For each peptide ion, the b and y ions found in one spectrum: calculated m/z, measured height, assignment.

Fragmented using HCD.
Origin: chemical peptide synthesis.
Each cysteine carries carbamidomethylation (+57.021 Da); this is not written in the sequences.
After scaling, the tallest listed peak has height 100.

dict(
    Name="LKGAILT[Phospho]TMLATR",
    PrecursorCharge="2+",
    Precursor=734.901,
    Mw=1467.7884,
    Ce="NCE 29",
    productMz=np.array([242.186, 347.204, 370.245, 483.329, 596.413, 678.359, 692.376, 986.474, 1099.558, 1227.617]),
    height=np.array([83, 33, 41, 65, 30, 47, 49, 47, 35, 100]),
    ion=["b(2)", "y(3)", "b(4)", "b(5)", "b(6)", "y(12)(2+)", "y(6)", "y(8)", "y(9)", "y(11)"]
)

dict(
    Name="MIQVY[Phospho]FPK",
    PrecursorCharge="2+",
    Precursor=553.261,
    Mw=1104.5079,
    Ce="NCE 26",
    productMz=np.array([147.113, 244.166, 245.132, 373.190, 391.234, 431.199, 487.741, 634.264, 715.288, 733.332, 861.391, 974.475]),
    height=np.array([4, 24, 67, 45, 11, 41, 25, 55, 4, 100, 73, 19]),
    ion=["y(1)", "y(2)", "b(2)", "b(3)", "y(3)", "y(6)(2+)", "y(7)(2+)", "y(4)", "b(5)", "y(5)", "y(6)", "y(7)"]
)

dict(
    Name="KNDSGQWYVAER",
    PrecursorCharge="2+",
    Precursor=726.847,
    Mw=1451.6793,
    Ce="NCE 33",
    productMz=np.array([175.119, 243.145, 304.162, 358.172, 375.199, 445.204, 474.267, 502.226, 630.284, 637.330, 816.363, 823.410, 951.468, 979.427, 1008.490, 1078.495, 1095.522, 1149.532, 1210.549, 1278.575, 1324.592]),
    height=np.array([39, 14, 11, 29, 43, 4, 34, 4, 9, 52, 7, 59, 20, 5, 50, 11, 73, 2, 70, 2, 100]),
    ion=["y(1)", "b(2)", "y(2)", "b(3)", "y(3)", "b(4)", "y(4)", "b(5)", "b(6)", "y(5)", "b(7)", "y(6)", "y(7)", "b(8)", "y(8)", "b(9)", "y(9)", "b(10)", "y(10)", "b(11)", "y(11)"]
)

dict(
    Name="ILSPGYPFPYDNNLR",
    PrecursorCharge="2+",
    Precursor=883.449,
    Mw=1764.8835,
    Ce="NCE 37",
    productMz=np.array([175.119, 227.175, 288.203, 314.207, 402.246, 446.220, 516.289, 519.754, 568.280, 631.316, 649.812, 794.379, 891.432, 1038.500, 1135.553, 1298.616, 1355.638, 1452.691, 1539.723]),
    height=np.array([8, 12, 3, 3, 2, 13, 40, 3, 2, 8, 1, 7, 61, 14, 100, 5, 9, 11, 4]),
    ion=["y(1)", "b(2)", "y(2)", "b(3)", "y(3)", "y(7)(2+)", "y(4)", "y(8)(2+)", "y(9)(2+)", "y(5)", "y(10)(2+)", "y(6)", "y(7)", "y(8)", "y(9)", "y(10)", "y(11)", "y(12)", "y(13)"]
)

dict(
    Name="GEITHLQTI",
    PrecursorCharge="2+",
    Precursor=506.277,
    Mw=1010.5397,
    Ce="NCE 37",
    productMz=np.array([132.102, 187.071, 233.150, 300.155, 326.177, 401.203, 538.262, 611.351, 651.346, 712.399, 779.405, 825.483, 880.452]),
    height=np.array([97, 100, 96, 8, 15, 7, 55, 13, 67, 12, 35, 10, 7]),
    ion=["y(1)", "b(2)", "y(2)", "b(3)", "b(6)(2+)", "b(4)", "b(5)", "y(5)", "b(6)", "y(6)", "b(7)", "y(7)", "b(8)"]
)

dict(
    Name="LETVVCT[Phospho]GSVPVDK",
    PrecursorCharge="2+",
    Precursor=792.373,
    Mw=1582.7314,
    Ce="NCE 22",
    productMz=np.array([147.113, 243.134, 262.140, 344.182, 361.208, 443.250, 458.261, 542.318, 557.329, 571.252, 620.786, 644.361, 671.310, 701.383, 702.349, 882.397, 1027.417, 1042.427, 1126.485, 1141.496, 1240.564, 1322.606, 1341.612]),
    height=np.array([3, 14, 14, 12, 3, 11, 100, 11, 7, 3, 3, 2, 15, 9, 3, 4, 5, 28, 16, 29, 6, 2, 8]),
    ion=["y(1)", "b(2)", "y(2)", "b(3)", "y(3)", "b(4)", "y(4)", "b(5)", "y(5)", "y(10)(2+)", "y(11)(2+)", "y(6)", "y(12)(2+)", "y(7)", "b(6)", "y(8)", "b(9)", "y(9)", "b(10)", "y(10)", "y(11)", "b(12)", "y(12)"]
)

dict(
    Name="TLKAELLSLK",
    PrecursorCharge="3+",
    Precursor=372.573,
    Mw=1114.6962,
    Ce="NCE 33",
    productMz=np.array([147.113, 215.139, 260.197, 343.234, 347.229, 414.271, 451.289, 460.313, 543.314, 573.397, 656.398, 702.440, 773.477, 901.572]),
    height=np.array([100, 15, 42, 7, 89, 27, 16, 50, 38, 16, 19, 10, 36, 4]),
    ion=["y(1)", "b(2)", "y(2)", "b(3)", "y(3)", "b(4)", "y(8)(2+)", "y(4)", "b(5)", "y(5)", "b(6)", "y(6)", "y(7)", "y(8)"]
)

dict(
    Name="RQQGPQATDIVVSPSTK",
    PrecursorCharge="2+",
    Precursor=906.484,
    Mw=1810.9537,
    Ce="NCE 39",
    productMz=np.array([147.113, 248.160, 285.167, 335.193, 413.226, 432.245, 434.225, 470.247, 491.739, 519.277, 548.281, 567.300, 618.346, 695.358, 717.414, 766.395, 867.443, 982.470, 1095.554, 1194.623, 1293.691, 1380.723]),
    height=np.array([14, 27, 4, 15, 7, 45, 4, 7, 15, 23, 5, 2, 3, 15, 2, 6, 5, 100, 23, 24, 9, 12]),
    ion=["y(1)", "y(2)", "b(2)", "y(3)", "b(3)", "y(4)", "b(8)(2+)", "b(4)", "b(9)(2+)", "y(5)", "b(10)(2+)", "b(5)", "y(6)", "b(6)", "y(7)", "b(7)", "b(8)", "b(9)", "b(10)", "b(11)", "b(12)", "b(13)"]
)

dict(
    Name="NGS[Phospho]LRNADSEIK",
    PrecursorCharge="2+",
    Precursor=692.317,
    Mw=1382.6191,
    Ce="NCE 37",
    productMz=np.array([147.113, 172.072, 260.197, 389.239, 476.271, 523.285, 591.298, 608.255, 662.336, 776.378, 908.362, 932.480, 1124.437]),
    height=np.array([100, 4, 75, 3, 32, 8, 8, 2, 3, 6, 3, 3, 4]),
    ion=["y(1)", "b(2)", "y(2)", "y(3)", "y(4)", "y(9)(2+)", "y(5)", "b(5)", "y(6)", "y(7)", "b(8)", "y(8)", "b(10)"]
)

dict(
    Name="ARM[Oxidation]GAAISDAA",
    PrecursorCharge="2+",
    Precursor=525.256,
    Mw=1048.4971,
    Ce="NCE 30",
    productMz=np.array([161.092, 228.146, 276.119, 287.642, 344.184, 363.151, 375.181, 387.700, 445.213, 480.732, 503.239, 547.272, 574.277, 687.361, 774.393, 889.420, 960.457]),
    height=np.array([52, 3, 10, 10, 52, 11, 4, 13, 53, 12, 20, 2, 100, 88, 28, 88, 6]),
    ion=["y(2)", "b(2)", "y(3)", "b(6)(2+)", "b(7)(2+)", "y(4)", "b(3)", "b(8)(2+)", "b(9)(2+)", "b(10)(2+)", "b(5)", "y(6)", "b(6)", "b(7)", "b(8)", "b(9)", "b(10)"]
)